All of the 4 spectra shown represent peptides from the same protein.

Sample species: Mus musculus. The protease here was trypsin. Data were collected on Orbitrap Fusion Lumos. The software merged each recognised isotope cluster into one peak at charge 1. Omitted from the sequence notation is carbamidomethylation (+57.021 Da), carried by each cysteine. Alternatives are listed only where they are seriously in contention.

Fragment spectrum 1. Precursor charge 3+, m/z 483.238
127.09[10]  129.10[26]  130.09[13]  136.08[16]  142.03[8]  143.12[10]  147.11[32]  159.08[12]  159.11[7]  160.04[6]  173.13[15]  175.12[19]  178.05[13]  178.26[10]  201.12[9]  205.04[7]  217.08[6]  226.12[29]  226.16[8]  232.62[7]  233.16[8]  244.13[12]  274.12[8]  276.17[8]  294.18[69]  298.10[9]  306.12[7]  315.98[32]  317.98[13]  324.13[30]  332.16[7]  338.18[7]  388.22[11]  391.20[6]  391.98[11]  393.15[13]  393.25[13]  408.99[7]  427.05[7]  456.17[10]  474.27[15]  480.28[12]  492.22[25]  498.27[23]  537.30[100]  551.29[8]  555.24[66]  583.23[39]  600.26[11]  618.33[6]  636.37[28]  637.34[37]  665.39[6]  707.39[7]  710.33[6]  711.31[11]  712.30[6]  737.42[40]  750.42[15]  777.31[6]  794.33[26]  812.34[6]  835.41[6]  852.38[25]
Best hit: DAHCVQTVGSVFK (confidence 99%)
Peak assignments: 129.10 -> y1-18, 130.09 -> y1-17, 147.11 -> y1, 159.08 -> a2, 173.13 -> internal TV-28, 201.12 -> internal TV, 226.12 -> internal VGS-18, 244.13 -> internal VGS, 276.17 -> y2-18, 294.18 -> y2, 298.10 -> internal HC, 306.12 -> b3-18, 324.13 -> b3, 391.20 -> internal GSVF, 393.25 -> y3, 474.27 -> y9-17(2+), 480.28 -> y4, 537.30 -> y5, 555.24 -> a5, 583.23 -> b5, 636.37 -> y6, 737.42 -> y7, 794.33 -> b7-18, 812.34 -> b7

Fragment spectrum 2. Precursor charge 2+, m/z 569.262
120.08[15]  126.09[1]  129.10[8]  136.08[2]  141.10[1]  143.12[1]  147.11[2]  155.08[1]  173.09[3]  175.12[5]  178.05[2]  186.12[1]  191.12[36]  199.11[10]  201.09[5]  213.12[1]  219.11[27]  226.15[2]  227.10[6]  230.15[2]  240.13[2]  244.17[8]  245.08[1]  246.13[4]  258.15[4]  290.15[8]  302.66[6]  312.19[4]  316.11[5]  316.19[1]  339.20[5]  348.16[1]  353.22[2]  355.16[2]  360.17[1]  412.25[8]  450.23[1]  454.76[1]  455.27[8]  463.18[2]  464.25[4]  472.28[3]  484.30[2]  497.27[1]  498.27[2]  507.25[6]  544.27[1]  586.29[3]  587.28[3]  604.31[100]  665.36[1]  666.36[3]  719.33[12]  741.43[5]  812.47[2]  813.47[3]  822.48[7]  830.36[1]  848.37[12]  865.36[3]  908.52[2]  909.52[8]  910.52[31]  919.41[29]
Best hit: AFAEDPGSSTR (confidence 99%)
Peak assignments: 120.08 -> F immonium, 155.08 -> internal PG, 173.09 -> internal AE-28, 175.12 -> y1, 191.12 -> a2, 201.09 -> internal AE, 219.11 -> b2, 245.08 -> internal ED, 290.15 -> b3, 302.66 -> y6(2+), 316.11 -> internal AED, 348.16 -> internal FAE, 360.17 -> y7(2+), 450.23 -> y4, 463.18 -> internal FAED, 507.25 -> y5, 586.29 -> y6-18, 587.28 -> y6-17, 604.31 -> y6, 719.33 -> y7, 830.36 -> y8-18, 848.37 -> y8, 919.41 -> y9

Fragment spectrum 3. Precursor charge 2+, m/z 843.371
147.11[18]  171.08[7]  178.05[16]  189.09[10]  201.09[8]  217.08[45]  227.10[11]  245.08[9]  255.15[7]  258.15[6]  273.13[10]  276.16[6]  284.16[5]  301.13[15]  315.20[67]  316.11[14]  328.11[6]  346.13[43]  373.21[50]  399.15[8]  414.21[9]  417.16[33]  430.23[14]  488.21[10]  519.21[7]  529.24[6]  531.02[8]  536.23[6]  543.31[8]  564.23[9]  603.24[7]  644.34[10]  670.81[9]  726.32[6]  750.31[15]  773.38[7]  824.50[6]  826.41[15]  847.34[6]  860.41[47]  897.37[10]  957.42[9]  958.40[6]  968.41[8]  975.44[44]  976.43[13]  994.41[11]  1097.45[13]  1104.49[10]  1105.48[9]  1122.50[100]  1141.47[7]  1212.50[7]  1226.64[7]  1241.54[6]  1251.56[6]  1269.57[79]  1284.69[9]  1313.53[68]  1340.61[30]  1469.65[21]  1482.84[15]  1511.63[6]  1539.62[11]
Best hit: TDEAFFDSERDPEK (confidence 99%)
Peak assignments: 147.11 -> y1, 189.09 -> a2, 201.09 -> internal EA, 217.08 -> b2, 227.10 -> internal PE, 245.08 -> internal DE, 258.15 -> y2-18, 276.16 -> y2, 316.11 -> internal DEA, 328.11 -> b3-18, 346.13 -> b3, 373.21 -> y3, 399.15 -> b4-18, 417.16 -> b4, 536.23 -> a5, 564.23 -> b5, 644.34 -> y5, 670.81 -> y11(2+), 726.32 -> y12-18(2+), 773.38 -> y6, 860.41 -> y7, 958.40 -> y8-17, 975.44 -> y8, 1104.49 -> y9-18, 1105.48 -> y9-17, 1122.50 -> y9, 1251.56 -> y10-18, 1269.57 -> y10, 1313.53 -> b11, 1340.61 -> y11, 1469.65 -> y12, 1511.63 -> a13, 1539.62 -> b13

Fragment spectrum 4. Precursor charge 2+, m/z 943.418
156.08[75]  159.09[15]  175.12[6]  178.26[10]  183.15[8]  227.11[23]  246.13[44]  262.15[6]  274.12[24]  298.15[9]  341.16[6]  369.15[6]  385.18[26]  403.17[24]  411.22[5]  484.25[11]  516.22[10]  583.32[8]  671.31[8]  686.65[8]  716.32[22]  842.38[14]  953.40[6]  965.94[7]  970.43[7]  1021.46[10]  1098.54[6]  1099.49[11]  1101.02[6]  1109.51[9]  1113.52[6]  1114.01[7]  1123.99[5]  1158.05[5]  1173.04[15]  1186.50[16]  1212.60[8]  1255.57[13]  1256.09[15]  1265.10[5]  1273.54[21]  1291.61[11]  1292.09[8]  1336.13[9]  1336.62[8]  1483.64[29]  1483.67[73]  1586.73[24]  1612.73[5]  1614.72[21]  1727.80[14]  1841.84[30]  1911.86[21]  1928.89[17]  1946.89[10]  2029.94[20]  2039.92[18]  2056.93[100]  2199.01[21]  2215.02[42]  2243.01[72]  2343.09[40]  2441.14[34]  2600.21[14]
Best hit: CLEPLSSEQGNMEYTK (confidence 99%)
Peak assignments: 246.13 -> a2, 274.12 -> b2, 403.17 -> b3, 411.22 -> y3, 671.31 -> y5, 842.38 -> y7, 953.40 -> y8-17, 970.43 -> y8, 1099.49 -> y9, 1186.50 -> y10, 1273.54 -> y11, 1483.67 -> y13, 1612.73 -> y14

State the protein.
HEAT repeat-containing protein 1 (Heatr1, G3X9B1).